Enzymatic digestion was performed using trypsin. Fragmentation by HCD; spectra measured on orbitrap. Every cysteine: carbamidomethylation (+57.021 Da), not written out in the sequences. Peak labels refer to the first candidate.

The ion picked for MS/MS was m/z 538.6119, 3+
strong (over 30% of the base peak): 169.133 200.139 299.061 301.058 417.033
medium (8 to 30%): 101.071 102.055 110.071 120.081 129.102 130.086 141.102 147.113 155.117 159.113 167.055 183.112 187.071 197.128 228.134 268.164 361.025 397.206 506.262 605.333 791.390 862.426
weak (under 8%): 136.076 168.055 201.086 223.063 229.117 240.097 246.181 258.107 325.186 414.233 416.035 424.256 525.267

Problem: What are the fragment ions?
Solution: 147.113 is y1+ +K, 246.181 is y2+ +V, 506.262 is y4+ +EM, 605.333 is y5+ +V, 791.390 is y7+ +GQ(deam), 862.426 is y8+ +A, 228.134 is b2+ +NL, 325.186 is b3+ +P, 424.256 is b4+ +V, 129.102 is y1-H2O+, 130.086 is y1-NH3+, 200.139 is a2+, 258.107 is int(AGQ(deam)), 268.164 is int(PVA), 397.206 is int(PVAE), 525.267 is int(PVAEQ), 101.071 is imm. Q, 102.055 is imm. E

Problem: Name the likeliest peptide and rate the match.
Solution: NLPVAEQAGQ(deam)VEMVK
Confidence: fairly high, 95%

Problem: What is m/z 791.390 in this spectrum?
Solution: You are looking at y7+ at m/z 791.390, which corresponds to the last 7 residues (GQVEMVK), charge 1+.

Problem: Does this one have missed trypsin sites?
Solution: Missed sites: 0.